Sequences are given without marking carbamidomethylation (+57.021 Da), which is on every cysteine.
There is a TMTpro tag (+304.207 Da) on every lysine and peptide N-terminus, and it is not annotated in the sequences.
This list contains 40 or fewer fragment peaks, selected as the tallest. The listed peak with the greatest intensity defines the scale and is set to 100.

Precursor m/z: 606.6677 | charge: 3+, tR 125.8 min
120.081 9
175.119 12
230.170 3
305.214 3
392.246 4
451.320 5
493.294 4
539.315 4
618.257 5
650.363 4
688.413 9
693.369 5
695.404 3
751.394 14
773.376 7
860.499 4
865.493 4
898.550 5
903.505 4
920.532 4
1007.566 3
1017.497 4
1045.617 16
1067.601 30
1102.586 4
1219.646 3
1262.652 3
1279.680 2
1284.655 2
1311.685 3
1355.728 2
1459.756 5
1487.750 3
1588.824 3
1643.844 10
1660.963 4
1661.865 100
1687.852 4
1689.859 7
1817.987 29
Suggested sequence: SFPDFPIPGVLFR with a sodium ion in place of a proton (+21.982 Da) (unlocalised) [0.90]
Protein's organism: Mus musculus; Precursor neutral mass: 1816.981 Da
Fragment annotation: 175.12 y1, 688.41 y6, 898.55 y8, 1045.62 y9, 1279.68 y11, 392.25 b1, 539.32 b2, 773.38 b4, 1017.50 b6, 1284.66 b9, 1262.65 y11-NH3, 1817.99 precursor, 120.08 immonium F, 305.21 cleaved tag

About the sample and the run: Species of origin: Mus musculus. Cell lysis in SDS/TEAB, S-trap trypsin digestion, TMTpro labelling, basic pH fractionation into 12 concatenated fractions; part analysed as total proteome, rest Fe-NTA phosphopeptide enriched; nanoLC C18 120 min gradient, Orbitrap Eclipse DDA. Peptides were produced with trypsin as the protease.